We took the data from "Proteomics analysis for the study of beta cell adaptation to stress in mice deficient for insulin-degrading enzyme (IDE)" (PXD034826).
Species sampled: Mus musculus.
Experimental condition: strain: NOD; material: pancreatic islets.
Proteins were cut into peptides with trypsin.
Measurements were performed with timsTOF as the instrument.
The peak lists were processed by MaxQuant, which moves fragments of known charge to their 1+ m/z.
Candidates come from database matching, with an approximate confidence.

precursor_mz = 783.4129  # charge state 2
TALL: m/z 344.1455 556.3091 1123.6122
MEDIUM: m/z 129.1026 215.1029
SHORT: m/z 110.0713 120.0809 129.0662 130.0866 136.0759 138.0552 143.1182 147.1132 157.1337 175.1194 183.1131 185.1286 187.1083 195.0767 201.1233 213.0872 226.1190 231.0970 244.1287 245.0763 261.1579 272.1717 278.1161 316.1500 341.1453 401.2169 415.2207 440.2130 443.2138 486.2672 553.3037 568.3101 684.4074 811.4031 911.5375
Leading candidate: VDEVPDGAVKPPTNK (0.99)
Mods: none
Formula: C68H112N18O24
Theoretical neutral mass: 1564.8097 Da
Error: +1.0 ppm
Intensity explained: 80%
Cleavages seen: 8 of 14
Source protein: PC4 and SFRS1-interacting protein (Psip1, Q99JF8)
Measured neutral mass: 1564.811 Da
Order not fixed by the main ion series: V1-D2, P5-D6, G7-V9, P11-T13
Fragment annotation: y11 = 1123.6122 | b3 = 344.1455 | y5 = 556.3091 | b2 = 215.1029 | y1-18 = 129.1026 | y9 = 911.5375 | y1 = 147.1132 | internal DE = 245.0763 | y6 = 684.4074 | internal PDGA = 341.1453 | internal PDGAV = 440.2130 | a4 = 415.2207 | y2 = 261.1579 | internal PD = 213.0872 | b4 = 443.2138 | internal PDGAVK = 568.3101 | y1-17 = 130.0866 | a2 = 187.1083 | y11-18^2+ = 553.3037 | a3 = 316.1500 | y2-17 = 244.1287 | internal GA = 129.0662